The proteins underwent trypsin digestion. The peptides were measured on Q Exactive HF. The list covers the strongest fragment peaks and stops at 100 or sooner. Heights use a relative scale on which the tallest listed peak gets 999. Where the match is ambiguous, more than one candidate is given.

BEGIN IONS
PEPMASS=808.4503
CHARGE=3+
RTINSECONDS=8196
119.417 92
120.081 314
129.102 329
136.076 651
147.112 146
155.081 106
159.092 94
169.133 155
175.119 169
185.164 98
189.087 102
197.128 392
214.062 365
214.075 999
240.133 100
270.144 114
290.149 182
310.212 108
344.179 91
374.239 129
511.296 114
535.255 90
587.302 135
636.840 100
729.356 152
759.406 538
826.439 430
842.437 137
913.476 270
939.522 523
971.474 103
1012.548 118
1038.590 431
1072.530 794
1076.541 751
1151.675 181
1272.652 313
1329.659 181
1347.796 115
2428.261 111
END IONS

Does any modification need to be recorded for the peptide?
Yes. To be listed: oxidation on M5.

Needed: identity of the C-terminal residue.
Residue: lysine (K).

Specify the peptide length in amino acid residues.
Peptide length = 22 residues.

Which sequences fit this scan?
#1 KVAEM(+15.99)ALPGYPVLVLSDIHNLK (confident, 99%)

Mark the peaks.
{"y1": 147.112, "y3": 374.239, "y4": 511.296, "y7": 826.439, "y8": 939.522, "y9": 1038.590, "y10": 1151.675, "y12": 1347.796, "b7": 759.406, "b9": 913.476, "b10": 1076.541, "b11++": 587.302, "b12": 1272.652, "b12++": 636.840, "y1-H2O": 129.102, "b10-CH4SO": 1012.548, "int. PG": 155.081, "int. PV-CO": 169.133, "int. PV": 197.128, "int. PVL": 310.212, "immonium Y": 136.076}
Probably co-isolated: STVGTVTEIYDYLR (2+), giving y1 175.119, b2 189.087, y5 729.356, y6 842.437, y7 971.474, y8 1072.530, y11 1329.659